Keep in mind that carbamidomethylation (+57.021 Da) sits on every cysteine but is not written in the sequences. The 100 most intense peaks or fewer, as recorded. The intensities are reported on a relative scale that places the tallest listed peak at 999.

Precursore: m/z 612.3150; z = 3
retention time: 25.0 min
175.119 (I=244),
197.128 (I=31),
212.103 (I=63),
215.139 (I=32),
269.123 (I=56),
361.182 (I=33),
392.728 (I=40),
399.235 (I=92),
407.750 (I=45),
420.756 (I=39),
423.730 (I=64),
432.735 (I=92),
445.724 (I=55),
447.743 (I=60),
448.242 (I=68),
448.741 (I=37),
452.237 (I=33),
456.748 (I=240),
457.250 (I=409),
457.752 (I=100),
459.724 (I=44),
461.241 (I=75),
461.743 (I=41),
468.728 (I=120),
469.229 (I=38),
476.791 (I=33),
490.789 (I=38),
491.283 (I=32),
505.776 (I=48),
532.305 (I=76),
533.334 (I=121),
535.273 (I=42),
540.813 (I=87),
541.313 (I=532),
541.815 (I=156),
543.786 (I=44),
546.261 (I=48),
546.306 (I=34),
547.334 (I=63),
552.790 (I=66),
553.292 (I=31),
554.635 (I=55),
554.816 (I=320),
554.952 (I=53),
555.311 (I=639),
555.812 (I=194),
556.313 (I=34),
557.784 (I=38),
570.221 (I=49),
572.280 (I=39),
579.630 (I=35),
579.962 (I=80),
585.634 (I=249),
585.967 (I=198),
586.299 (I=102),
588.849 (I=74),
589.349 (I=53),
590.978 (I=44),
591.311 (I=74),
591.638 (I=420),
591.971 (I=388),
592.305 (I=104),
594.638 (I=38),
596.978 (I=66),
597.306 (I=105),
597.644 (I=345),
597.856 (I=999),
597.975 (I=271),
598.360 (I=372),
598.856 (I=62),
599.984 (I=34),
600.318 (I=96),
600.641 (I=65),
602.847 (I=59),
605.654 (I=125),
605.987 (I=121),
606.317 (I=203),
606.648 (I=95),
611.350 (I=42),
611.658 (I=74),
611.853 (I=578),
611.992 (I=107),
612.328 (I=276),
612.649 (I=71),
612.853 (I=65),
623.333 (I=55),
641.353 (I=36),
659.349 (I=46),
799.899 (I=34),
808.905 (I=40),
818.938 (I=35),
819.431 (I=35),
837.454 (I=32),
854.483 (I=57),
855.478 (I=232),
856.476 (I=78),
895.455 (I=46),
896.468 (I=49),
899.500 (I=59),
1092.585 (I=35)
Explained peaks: 175.119 y1, 361.182 y3, 899.500 y8, 399.235 b3, 468.728 b7 2+, 623.333 b10 2+, 572.280 y5-H2O, 459.724 b7-H2O 2+, 557.784 b9-H2O 2+, 215.139 a2, 606.317 precursor-H2O 3+, 469.229 b7 2+ iso1, 606.648 precursor-H2O 3+ iso1
ID: EIRLERDPVITQADR plus an aluminium ion in place of three protons (+23.958 Da), site not determined (40%)
Observed mass: 1833.923 Da

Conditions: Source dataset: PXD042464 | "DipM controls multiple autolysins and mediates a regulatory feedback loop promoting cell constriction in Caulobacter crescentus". Organism: Caulobacter vibrioides. Digestion was done with trypsin. Acquisition details: instrument Q Exactive Plus, fragmentation HCD.